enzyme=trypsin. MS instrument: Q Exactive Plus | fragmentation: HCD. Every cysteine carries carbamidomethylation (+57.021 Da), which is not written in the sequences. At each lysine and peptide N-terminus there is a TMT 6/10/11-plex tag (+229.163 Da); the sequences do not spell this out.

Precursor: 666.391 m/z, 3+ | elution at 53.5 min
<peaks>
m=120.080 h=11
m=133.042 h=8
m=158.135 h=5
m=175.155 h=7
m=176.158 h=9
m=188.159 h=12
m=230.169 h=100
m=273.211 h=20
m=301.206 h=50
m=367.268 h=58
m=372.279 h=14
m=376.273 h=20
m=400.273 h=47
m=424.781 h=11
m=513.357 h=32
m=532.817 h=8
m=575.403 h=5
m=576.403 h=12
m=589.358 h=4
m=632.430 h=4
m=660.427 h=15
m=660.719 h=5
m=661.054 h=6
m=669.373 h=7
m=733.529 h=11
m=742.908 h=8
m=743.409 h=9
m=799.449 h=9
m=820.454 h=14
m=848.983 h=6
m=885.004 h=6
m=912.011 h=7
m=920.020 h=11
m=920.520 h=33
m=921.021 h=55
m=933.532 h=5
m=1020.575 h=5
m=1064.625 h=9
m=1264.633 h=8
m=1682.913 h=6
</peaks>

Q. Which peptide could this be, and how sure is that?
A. AVLFCLSEDKK
Chance of being right: 0.99
Competing matches: nothing close

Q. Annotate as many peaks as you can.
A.
mz,ion
230.169,intact tag
367.268,y2++
301.206,b1
400.273,b2
513.357,b3
376.273,y1
273.211,a1
660.427,b4
820.454,b5
372.279,a2
733.529,y2
120.080,immonium F
424.781,y3++
1064.625,y5
799.449,y9++
743.409,y8++ iso1
1264.633,b9
133.042,immonium C(cam)
532.817,y5++
742.908,y8++
669.373,y7++
661.054,precursor-NH3+++ iso1
848.983,y10++
1020.575,b7
933.532,b6
660.719,precursor-NH3+++
632.430,a4
589.358,y6++

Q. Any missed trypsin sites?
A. Uncut after K10; total 1.